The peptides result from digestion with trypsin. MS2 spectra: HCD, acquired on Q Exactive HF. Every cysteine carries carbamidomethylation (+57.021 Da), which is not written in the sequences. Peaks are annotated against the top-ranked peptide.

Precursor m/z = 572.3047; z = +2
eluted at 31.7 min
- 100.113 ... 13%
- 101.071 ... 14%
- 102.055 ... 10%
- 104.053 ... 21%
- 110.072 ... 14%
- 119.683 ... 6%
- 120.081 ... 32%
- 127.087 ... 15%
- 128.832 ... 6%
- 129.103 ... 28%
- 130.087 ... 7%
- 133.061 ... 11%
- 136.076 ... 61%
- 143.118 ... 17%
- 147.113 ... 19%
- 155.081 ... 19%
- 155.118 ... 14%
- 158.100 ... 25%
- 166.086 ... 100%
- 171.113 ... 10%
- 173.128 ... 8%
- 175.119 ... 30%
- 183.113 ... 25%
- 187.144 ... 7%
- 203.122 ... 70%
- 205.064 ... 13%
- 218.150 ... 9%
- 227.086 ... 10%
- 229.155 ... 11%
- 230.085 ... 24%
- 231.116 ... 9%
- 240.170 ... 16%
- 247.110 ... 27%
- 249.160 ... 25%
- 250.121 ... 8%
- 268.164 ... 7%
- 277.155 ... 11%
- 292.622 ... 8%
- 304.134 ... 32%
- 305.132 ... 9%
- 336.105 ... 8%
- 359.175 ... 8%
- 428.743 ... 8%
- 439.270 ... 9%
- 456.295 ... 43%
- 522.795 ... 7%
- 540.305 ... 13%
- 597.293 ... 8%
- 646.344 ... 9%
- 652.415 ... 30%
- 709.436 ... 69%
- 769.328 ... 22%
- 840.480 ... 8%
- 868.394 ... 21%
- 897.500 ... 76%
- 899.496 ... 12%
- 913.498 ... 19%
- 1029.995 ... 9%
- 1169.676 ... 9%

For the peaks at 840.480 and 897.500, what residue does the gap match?
A gap of 57.020 fits glycine (G), residue mass 57.021.

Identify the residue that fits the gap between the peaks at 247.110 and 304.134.
The gap equals 57.024 and corresponds to glycine (G), which has a residue mass of 57.021.

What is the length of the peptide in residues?
The peptide is 11 residues long.

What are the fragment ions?
175.12 [y1 +R]; 456.30 [y4 +PAI]; 652.42 [y6 +PV]; 709.44 [y7 +G]; 840.48 [y8 +M]; 897.50 [y9 +G]; 247.11 [b2 +VM[Oxidation]]; 304.13 [b3 +G]; 439.27 [y4-NH3]; 183.11 [b2-CH4SO]; 540.31 [p-CH4SO^2+]; 268.16 [int. VPA]; 336.11 [int. M[Oxidation]GM]; 104.05 [M immonium]

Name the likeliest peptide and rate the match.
{"VM[Oxidation]GMGPVPAIR": "99%"}

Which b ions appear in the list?
b2 and b3.

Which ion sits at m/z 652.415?
The signal at m/z 652.415 corresponds to y6, namely the last 6 residues (PVPAIR), charge 1+.

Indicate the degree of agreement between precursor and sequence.
The error is +0.7 ppm, given a calculated m/z of 572.3043.